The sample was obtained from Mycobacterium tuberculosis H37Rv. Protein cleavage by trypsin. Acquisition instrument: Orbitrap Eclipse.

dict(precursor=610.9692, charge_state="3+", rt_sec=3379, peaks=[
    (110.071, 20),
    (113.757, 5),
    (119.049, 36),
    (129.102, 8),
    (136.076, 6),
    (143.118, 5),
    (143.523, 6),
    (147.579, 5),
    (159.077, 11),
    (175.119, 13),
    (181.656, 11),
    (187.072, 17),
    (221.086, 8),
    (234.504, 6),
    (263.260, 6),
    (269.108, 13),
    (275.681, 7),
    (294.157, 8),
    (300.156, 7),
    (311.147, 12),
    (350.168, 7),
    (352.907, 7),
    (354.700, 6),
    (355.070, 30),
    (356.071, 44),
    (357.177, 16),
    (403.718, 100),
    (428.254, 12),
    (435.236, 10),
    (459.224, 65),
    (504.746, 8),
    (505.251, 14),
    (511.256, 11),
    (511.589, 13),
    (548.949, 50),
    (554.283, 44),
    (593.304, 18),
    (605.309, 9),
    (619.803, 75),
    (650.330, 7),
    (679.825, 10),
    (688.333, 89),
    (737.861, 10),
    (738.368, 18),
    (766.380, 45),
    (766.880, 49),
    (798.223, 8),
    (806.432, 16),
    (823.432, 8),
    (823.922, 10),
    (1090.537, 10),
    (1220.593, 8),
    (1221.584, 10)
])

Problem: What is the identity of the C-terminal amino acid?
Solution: The residue is arginine (R).

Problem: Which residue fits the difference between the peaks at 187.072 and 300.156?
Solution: Subtraction gives 113.084, which matches the residue mass of leucine or isoleucine (L/I) (113.084).

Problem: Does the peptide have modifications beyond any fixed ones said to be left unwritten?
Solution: No, there is none to report.

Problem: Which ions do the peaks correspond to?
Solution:
110.071 immonium H
136.076 immonium Y
159.077 a2
175.119 y1
187.072 b2
269.108 internal HM
294.157 internal GVH
300.156 b3
357.177 b4
403.718 y7(2+)
435.236 y3
504.746 y9(2+)
511.256 y14(3+)
511.589 y14(3+)+i
548.949 y15(3+)
554.283 y10(2+)
593.304 b6
619.803 y11(2+)
679.825 y12-17(2+)
688.333 y12(2+)
737.861 y13(2+)
766.380 y14(2+)
766.880 y14(2+)+i
806.432 y7
1090.537 y10-17
1220.593 y11-18
1221.584 y11-17

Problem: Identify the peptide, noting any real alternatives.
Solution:
- GELGVHMVSDGGTRPYR (prob. 0.99)